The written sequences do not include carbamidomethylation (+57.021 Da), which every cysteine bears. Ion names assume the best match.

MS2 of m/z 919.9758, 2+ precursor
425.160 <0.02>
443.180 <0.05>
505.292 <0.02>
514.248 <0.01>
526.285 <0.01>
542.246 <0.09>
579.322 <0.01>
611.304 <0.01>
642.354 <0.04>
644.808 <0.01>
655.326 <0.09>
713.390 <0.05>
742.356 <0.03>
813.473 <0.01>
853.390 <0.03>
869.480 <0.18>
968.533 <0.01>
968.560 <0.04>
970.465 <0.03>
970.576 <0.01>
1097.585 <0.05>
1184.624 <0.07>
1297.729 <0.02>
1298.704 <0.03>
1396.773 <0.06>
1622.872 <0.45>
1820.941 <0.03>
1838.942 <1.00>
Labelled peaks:
y5 505.292
y6 642.354
y7 713.390
y9 869.480
y10 968.560
y11 1097.585
y12 1184.624
y14 1396.773
y16 1622.872
b4 443.180
b5 542.246
b6 655.326
b7 742.356
b9 970.465
b4-H2O 425.160
b8-H2O 853.390
a5 514.248
prec 1838.942
int(PEVLS) 526.285
Putative peptide: TDPEVLSEVGVAHSAISK (very strong)
Chemical formula: C79H131N21O29; Monoisotopic mass: 1837.9422 Da; Explained intensity: 94%; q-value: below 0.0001; Source protein: Mucin-2-like (LOC113055005, A0A6P6KWL4); Protein positions: 23-40; Precursor neutral mass: 1837.937 Da; Residues whose order the peaks leave open: T1-D2, P3-E4, G10-V11, S14-K18

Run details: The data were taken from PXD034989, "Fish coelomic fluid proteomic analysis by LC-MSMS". Enzyme used for proteolysis: trypsin. The spectra were recorded on timsTOF Pro.